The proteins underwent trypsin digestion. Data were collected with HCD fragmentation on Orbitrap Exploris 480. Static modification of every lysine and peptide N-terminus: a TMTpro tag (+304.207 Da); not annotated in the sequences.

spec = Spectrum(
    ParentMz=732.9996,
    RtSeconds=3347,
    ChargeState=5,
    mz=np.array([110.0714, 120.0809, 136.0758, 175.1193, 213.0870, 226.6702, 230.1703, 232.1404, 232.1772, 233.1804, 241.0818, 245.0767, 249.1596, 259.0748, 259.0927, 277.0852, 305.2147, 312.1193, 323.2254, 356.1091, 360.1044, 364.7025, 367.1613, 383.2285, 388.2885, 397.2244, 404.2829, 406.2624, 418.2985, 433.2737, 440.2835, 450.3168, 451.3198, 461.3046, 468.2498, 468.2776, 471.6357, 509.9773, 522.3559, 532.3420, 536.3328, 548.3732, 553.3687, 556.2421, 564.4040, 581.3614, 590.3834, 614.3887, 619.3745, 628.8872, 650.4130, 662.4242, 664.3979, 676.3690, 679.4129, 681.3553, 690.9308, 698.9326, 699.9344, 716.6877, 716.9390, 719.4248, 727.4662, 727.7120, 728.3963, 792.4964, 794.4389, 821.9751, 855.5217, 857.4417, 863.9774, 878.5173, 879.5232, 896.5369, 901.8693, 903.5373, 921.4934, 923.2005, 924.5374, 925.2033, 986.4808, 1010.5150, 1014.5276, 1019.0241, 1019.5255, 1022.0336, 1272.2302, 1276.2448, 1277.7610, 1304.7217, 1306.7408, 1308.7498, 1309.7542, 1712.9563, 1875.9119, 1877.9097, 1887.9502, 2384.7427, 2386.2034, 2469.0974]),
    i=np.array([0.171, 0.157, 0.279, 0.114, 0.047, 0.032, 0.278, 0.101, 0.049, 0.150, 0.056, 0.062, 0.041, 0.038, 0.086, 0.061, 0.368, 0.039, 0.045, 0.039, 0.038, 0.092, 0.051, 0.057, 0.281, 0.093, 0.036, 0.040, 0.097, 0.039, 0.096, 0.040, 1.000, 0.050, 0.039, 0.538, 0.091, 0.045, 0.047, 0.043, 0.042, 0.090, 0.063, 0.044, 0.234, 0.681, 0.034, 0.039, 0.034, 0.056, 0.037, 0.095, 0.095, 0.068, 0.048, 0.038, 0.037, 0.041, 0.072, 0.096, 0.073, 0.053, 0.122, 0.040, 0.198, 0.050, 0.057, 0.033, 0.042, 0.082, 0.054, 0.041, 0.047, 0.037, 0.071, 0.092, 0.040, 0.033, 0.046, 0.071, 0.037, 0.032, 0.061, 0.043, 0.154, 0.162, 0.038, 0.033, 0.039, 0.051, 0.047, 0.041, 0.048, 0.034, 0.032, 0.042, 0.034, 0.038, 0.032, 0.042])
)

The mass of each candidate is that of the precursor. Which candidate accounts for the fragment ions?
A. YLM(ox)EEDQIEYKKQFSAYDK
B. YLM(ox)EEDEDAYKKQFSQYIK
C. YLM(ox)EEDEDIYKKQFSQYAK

B = YLM(ox)EEDEDAYKKQFSQYIK.

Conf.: secure
Ions assigned: 451.3198 is y1, 581.3614 is b2, 468.2776 is b1, 305.2147 is intact tag, 136.0758 is immonium Y, 564.4040 is y2, 728.3963 is b3, 120.0809 is immonium F, 727.4662 is y3, 440.2835 is a1, 664.3979 is b3-CH4SO, 857.4417 is b4, 553.3687 is a2, 855.5217 is y4, 360.1044 is internal DED, 1272.2302 is y13-NH3^2, 986.4808 is b5